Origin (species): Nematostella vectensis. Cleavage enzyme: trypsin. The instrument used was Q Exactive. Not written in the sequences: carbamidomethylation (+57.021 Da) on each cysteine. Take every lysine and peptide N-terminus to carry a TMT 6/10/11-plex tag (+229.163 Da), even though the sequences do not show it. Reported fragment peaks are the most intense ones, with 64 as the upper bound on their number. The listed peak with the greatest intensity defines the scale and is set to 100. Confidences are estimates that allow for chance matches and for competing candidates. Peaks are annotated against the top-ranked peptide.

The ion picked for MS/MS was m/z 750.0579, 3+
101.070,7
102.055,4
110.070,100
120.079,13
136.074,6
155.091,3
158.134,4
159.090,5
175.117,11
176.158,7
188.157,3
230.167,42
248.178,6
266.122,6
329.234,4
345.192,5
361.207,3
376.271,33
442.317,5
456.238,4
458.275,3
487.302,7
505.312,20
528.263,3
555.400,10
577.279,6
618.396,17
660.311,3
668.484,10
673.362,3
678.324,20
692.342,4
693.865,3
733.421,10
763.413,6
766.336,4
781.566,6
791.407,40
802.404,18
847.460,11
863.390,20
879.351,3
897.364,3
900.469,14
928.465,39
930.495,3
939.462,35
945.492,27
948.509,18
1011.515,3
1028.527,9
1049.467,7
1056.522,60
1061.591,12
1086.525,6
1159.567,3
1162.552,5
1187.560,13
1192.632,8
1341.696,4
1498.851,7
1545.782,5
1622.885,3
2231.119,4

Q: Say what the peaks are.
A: 101.07 (imm(Q)) | 102.06 (imm(E)) | 110.07 (imm(H)) | 230.17 (intact tag) | 266.12 (int(HQ)) | 361.21 (b1+) | 376.27 (y1+) | 487.30 (y2-H2O+) | 505.31 (y2+) | 577.28 (b3+) | 618.40 (y3+) | 660.31 (b4-H2O+) | 678.32 (b4+) | 692.34 (b10-H2O++) | 733.42 (y4+) | 763.41 (a5+) | 791.41 (b5+) | 847.46 (y5+) | 900.47 (a6+) | 928.47 (b6+) | 930.50 (y6-H2O+) | 948.51 (y6+) | 1028.53 (a7+) | 1056.52 (b7+) | 1061.59 (y7+) | 1159.57 (a8+) | 1187.56 (b8+) | 1192.63 (y8+)

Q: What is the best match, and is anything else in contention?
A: MSETLHQMLTNDLEK [99%]

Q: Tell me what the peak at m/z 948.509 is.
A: At m/z 948.509: y6+, corresponding to the last 6 residues (TNDLEK), charge 1+.